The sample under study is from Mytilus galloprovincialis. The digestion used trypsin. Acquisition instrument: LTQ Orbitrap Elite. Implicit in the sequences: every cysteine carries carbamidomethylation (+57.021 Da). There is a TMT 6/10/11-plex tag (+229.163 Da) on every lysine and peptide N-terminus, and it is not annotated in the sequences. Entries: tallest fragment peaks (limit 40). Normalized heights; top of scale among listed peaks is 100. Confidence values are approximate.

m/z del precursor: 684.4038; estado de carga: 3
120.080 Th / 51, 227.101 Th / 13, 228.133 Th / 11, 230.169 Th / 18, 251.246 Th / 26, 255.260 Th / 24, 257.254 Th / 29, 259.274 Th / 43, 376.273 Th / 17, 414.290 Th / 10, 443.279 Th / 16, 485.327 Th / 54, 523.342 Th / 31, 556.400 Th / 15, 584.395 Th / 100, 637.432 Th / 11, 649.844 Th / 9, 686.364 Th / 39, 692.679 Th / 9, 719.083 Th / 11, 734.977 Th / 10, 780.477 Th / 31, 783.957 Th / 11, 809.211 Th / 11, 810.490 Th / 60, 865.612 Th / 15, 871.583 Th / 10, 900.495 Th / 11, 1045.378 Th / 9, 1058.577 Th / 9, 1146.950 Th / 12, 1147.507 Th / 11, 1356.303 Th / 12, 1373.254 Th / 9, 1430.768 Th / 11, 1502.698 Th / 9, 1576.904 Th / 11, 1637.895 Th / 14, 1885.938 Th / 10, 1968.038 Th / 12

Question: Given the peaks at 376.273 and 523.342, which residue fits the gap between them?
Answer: The step is 147.069; phenylalanine (F) has residue mass 147.068 and matches it.

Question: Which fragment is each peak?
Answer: {"y1": 376.273, "y2": 523.342, "y5": 780.477, "y13": 1637.895, "b2": 414.290, "b3": 485.327, "b4": 584.395, "b6": 810.490, "a4": 556.400, "PE internal": 227.101, "NL internal": 228.133, "imm F": 120.080, "tag ion": 230.169}

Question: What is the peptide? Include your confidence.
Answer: LAAVPEFSNLGSLFK
Estimated probability: 99%
Runners-up: none

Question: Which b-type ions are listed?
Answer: b2, b3, b4 and b6.

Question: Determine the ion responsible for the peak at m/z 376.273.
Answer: Peak m/z 376.273 -> y1: the last residue (K), charge 1+.

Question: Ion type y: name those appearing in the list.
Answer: y1, y2, y5 and y13.

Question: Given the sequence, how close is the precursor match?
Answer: Theoretical m/z = 684.4029, thus error = +1.3 ppm.